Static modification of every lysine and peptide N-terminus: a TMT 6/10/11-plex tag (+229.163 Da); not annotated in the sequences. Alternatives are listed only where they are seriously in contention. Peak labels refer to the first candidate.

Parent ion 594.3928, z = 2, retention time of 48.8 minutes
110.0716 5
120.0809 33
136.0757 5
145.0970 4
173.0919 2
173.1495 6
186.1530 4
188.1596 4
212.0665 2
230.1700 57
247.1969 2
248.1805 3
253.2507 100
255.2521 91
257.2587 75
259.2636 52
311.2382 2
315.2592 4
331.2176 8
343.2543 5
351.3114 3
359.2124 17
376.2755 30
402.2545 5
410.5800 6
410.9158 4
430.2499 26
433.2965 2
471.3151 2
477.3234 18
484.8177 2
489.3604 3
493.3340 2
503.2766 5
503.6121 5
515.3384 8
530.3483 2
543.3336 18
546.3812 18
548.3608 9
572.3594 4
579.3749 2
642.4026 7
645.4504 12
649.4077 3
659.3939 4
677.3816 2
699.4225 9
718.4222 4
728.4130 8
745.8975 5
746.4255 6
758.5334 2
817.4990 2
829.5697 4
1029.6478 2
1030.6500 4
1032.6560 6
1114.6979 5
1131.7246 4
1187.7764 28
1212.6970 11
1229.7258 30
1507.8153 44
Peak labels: intact tag = 230.1700, a1 = 331.2176, b1 = 359.2124, y1 = 376.2755, a2 = 402.2545, b2 = 430.2499, y2 = 489.3604, a3 = 515.3384, b3 = 543.3336, y3 = 546.3812, b4 = 642.4026, y4 = 645.4504, b5 = 699.4225, y5 = 758.5334, y6 = 829.5697, precursor = 1187.7764
Peptide candidates:
#1 EAIVGLK: 0.99
Modifications: only the fixed ones
Calculated monoisotopic mass: 1186.7691 Da
Intensity explained: 29%
Cleavages seen: 6 of 6
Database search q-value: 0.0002
Precursor neutral mass: 1186.771 Da

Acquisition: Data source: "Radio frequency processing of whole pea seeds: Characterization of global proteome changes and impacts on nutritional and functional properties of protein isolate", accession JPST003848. The sample originates from Lathyrus oleraceus subsp. oleraceus. Experimental condition: material: seed protein isolate. The digesting enzyme was trypsin. What were the spectra measured on? Q Exactive.